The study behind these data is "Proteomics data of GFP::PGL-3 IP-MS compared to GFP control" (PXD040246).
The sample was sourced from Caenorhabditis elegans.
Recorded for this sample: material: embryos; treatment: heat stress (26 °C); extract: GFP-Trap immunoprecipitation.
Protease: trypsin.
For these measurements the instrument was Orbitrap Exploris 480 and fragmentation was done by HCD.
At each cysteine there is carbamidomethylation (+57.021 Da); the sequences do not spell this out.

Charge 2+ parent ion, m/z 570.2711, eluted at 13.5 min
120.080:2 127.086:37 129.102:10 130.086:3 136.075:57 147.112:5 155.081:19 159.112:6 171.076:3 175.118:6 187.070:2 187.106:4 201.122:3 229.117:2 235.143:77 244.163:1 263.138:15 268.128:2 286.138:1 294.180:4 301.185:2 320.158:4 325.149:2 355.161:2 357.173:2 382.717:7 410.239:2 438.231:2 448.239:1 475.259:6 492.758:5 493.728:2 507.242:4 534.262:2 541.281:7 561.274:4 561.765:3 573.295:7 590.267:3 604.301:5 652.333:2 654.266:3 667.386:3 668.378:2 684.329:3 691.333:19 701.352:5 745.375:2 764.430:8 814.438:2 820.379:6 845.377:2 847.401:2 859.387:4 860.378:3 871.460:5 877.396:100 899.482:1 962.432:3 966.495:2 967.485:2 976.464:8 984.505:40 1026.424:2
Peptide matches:
1. YVGESESNVR (0.99)
Modified residues: none
Theoretical neutral mass: 1138.5255 Da
Cleavages seen: 7 of 9
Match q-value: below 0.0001
Protein: Vesicle-fusing ATPase (nsf-1, Q94392)
Position in protein: 371-380
Measured neutral mass: 1138.528 Da
Order not fixed by the main ion series: S7-V9
Matched peaks:
877.396 y8
235.143 a2
136.075 Y immonium
691.333 y6
263.138 b2
976.464 y9
475.259 y4
175.118 y1
820.379 y7
604.301 y5
320.158 b3
859.387 y8-18
860.378 y8-17
187.070 int GE
268.128 int VGE-18
286.138 int VGE